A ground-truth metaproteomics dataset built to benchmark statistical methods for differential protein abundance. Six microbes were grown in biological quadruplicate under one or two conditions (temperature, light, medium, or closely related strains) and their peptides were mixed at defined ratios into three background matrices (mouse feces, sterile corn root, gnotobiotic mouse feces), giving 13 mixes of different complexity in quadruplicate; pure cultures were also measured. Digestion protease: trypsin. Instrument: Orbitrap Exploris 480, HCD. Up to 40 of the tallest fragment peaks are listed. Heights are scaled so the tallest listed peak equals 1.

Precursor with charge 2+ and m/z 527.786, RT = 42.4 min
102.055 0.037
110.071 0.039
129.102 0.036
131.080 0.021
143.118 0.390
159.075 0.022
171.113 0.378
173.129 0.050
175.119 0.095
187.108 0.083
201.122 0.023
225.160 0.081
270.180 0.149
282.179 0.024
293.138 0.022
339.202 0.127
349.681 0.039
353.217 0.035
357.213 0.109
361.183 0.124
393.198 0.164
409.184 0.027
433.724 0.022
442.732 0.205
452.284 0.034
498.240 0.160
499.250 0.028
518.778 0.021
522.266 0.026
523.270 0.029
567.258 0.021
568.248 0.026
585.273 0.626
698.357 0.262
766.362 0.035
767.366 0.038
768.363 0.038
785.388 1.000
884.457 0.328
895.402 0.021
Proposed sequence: GLVSISHGER (confidence 99%)
Modifications: none; Monoisotopic mass: 1053.5567 Da; Intensity explained: 92%; Bonds covered: 7 of 9; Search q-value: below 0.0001; Observed mass: 1053.557 Da
Fragment ions:
- 175.119: y1
- 361.183: y3
- 498.240: y4
- 585.273: y5
- 293.138: y5++
- 698.357: y6
- 349.681: y6++
- 785.388: y7
- 393.198: y7++
- 884.457: y8
- 442.732: y8++
- 171.113: b2
- 270.180: b3
- 357.213: b4
- 567.258: y5-H2O
- 568.248: y5-NH3
- 768.363: y7-NH3
- 433.724: y8-H2O++
- 339.202: b4-H2O
- 452.284: b5-H2O
- 143.118: a2
- 518.778: p-H2O++
- 173.129: internal SI-CO
- 187.108: internal VS
- 201.122: internal SI
- 102.055: imm E
- 110.071: imm H